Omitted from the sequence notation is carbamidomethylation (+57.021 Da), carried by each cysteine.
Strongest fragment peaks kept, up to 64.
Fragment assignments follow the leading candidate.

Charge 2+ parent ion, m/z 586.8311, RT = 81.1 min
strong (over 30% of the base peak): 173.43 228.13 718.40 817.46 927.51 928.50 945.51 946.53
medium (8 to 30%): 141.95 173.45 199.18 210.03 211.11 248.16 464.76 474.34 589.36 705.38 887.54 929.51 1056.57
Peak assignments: 248.16: y2 +TK, 474.34: y4 +LL, 589.36: y5 +D, 718.40: y6 +E, 817.46: y7 +V, 228.13: b2 +VQ, 927.51: y8-H2O, 928.50: y8-NH3, 1056.57: y9-NH3, 211.11: b2-NH3
Possible sequences:
1. VQQVEDLLTK (prob. 99%)
Theoretical neutral mass: 1171.6449 Da | Matched intensity: 49% | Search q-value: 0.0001 | From protein: CDK5 regulatory subunit-associated protein 2 (Cdk5rap2, Q8K389) | Protein positions: 152-161 | Measured neutral mass: 1171.648 Da

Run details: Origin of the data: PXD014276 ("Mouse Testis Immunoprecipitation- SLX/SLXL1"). Species: Mus musculus. Conditions of this sample: material: testis lysate; treatment: SLX/SLXL1 antibody immunoprecipitation. For digestion, trypsin was used. Tandem mass spectra were obtained by HCD.